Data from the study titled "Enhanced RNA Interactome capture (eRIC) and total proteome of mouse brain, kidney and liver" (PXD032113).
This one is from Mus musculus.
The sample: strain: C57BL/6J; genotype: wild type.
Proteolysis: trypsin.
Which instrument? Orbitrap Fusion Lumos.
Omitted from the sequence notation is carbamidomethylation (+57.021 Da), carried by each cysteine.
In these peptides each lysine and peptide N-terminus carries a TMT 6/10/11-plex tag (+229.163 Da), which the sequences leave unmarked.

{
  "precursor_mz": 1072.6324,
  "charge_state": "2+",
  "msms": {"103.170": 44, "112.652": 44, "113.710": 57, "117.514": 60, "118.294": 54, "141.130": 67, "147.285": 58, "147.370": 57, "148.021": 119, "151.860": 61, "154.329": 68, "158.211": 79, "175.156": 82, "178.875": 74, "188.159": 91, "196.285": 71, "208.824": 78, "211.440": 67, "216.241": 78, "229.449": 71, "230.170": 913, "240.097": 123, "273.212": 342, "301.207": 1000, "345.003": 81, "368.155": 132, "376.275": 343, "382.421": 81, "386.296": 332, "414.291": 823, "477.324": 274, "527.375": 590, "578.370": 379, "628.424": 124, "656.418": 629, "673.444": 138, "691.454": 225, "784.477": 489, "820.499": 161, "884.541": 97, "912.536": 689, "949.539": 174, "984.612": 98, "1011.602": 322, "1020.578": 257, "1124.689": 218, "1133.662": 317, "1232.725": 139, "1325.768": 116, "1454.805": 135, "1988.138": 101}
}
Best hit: AILEQQVLAEELTTK (confidence 99%)
Chemical formula: C90[13C]8H168N20[15N]2O30 | Calculated monoisotopic mass: 2143.2506 Da | Explained intensity: 80% | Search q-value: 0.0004 | Source protein: Microtubule-actin cross-linking factor 1, isoforms 1/2/3/4 (Macf1, Q9QXZ0) | Residues: 1463-1477 | Protein's organism: Mus musculus | Residues whose order the peaks leave open: none
Fragment assignments: whole tag at 230.170, a1 at 273.212, b1 at 301.207, y1 at 376.275, a2 at 386.296, b2 at 414.291, y2 at 477.324, b3 at 527.375, y3 at 578.370, a4 at 628.424, b4 at 656.418, y4-H2O at 673.444, y4 at 691.454, b5 at 784.477, y5 at 820.499, a6 at 884.541, b6 at 912.536, y6 at 949.539, b7 at 1011.602, y7 at 1020.578, b8 at 1124.689, y8 at 1133.662, y9 at 1232.725